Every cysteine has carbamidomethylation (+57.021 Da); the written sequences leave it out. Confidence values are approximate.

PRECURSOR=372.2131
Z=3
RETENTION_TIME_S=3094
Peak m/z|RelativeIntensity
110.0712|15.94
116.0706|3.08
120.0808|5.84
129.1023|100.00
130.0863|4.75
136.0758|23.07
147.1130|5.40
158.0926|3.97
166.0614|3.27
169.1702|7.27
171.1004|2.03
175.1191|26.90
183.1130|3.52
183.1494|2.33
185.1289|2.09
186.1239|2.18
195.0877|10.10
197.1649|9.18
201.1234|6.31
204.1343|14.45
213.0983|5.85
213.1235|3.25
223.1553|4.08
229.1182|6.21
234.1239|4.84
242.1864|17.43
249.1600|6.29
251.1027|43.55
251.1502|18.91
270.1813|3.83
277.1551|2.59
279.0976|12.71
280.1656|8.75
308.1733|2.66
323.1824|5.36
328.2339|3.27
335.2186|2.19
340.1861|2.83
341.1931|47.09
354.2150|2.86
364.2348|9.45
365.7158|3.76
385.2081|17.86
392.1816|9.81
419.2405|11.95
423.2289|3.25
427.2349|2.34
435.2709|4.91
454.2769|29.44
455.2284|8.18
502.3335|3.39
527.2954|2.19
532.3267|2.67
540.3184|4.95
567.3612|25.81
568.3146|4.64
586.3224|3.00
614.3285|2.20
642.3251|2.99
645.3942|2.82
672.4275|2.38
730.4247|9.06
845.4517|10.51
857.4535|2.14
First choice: (carb)-IIDYILHGK - almost certain
Mods: carbamylation on the N-terminus
Chemical formula: C52H83N13O14
Species: Homo sapiens
Observed mass: 1113.617 Da
Matched peaks: [(147.11, "y_1"), (204.13, "y_2"), (341.19, "y_3"), (171.10, "y_3^2"), (454.28, "y_4"), (567.36, "y_5"), (730.42, "y_6"), (365.72, "y_6^2"), (845.45, "y_7"), (423.23, "y_7^2"), (270.18, "b_2"), (385.21, "b_3"), (130.09, "y_1-17"), (186.12, "y_2-18"), (323.18, "y_3-18"), (129.10, "a_1"), (242.19, "a_2"), (195.09, "int HG"), (201.12, "int ID-28"), (223.16, "int LH-28"), (229.12, "int ID"), (249.16, "int YI-28"), (251.10, "int DY-28"), (251.15, "int LH"), (277.16, "int YI"), (279.10, "int DY"), (308.17, "int LHG"), (364.23, "int ILH"), (392.18, "int IDY"), (527.30, "int YILH"), (110.07, "immonium H"), (136.08, "immonium Y")]

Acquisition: Species of origin: Homo sapiens. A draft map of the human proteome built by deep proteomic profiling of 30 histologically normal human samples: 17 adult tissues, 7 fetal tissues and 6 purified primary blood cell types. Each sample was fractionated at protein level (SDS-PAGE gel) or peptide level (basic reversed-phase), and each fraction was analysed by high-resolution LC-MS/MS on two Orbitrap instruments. The sample: clinical group: histologically normal; time: adult; material: retina; extract: SDS-PAGE gel protein fractionation; method: gel fractionation, LTQ Orbitrap Elite; fraction: 07. Protease for the digest: trypsin. Acquired with HCD fragmentation.